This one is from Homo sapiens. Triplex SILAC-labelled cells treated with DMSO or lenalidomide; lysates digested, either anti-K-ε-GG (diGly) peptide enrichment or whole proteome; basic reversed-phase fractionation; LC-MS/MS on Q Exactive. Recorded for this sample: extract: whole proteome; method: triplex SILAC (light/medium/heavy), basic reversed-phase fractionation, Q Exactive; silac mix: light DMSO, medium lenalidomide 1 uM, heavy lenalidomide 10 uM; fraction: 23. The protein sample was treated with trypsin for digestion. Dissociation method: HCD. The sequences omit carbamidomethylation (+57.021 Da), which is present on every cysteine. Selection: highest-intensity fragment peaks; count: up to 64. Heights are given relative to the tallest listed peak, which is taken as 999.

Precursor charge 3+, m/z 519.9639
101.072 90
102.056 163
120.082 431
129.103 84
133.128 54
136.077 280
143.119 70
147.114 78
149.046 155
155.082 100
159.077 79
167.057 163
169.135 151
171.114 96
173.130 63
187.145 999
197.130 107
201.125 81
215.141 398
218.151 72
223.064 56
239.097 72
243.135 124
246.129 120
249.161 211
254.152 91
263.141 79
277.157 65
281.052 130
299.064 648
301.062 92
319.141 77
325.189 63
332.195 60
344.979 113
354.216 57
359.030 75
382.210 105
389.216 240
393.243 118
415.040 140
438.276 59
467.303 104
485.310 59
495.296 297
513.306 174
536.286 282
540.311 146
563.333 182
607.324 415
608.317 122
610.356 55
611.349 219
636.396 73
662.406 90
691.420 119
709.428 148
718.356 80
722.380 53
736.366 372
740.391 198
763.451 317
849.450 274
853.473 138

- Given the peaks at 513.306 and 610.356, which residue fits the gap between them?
  The observed gap, 97.050, agrees with the residue mass of proline (P), 97.053.

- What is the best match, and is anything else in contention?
  TILGAGPVLEAFGNAK
Estimated confidence: 99%
Alternatives: n/a

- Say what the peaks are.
  immonium E 102.056, immonium F 120.082, y(1)-H2O+ 129.103, int. LG-CO 143.119, y(1)+ 147.114, int. GP 155.082, int. LG 171.114, a(2)+ 187.145, b(2)-H2O+ 197.130, y(2)-NH3+ 201.125, b(2)+ 215.141, y(2)+ 218.151, int. LE 243.135, int. GPV 254.152, int. FGN 319.141, int. AGPV 325.189, y(3)+ 332.195, y(4)+ 389.216, b(5)-H2O+ 438.276, a(6)+ 485.310, b(6)-H2O+ 495.296, b(6)+ 513.306, y(5)+ 536.286, y(6)+ 607.324, b(7)+ 610.356, b(8)-H2O+ 691.420, b(8)+ 709.428, y(7)-H2O+ 718.356, y(7)+ 736.366, y(8)+ 849.450

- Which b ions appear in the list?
  b2, b6, b7 and b8.

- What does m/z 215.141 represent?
  Peak m/z 215.141 -> b(2)+: the first 2 residues (TI), charge 1+.

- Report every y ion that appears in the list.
  y1, y2, y3, y4, y5, y6, y7 and y8.

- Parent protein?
  Unconventional myosin-IXb (MYO9B, Q13459), residues 271 to 286.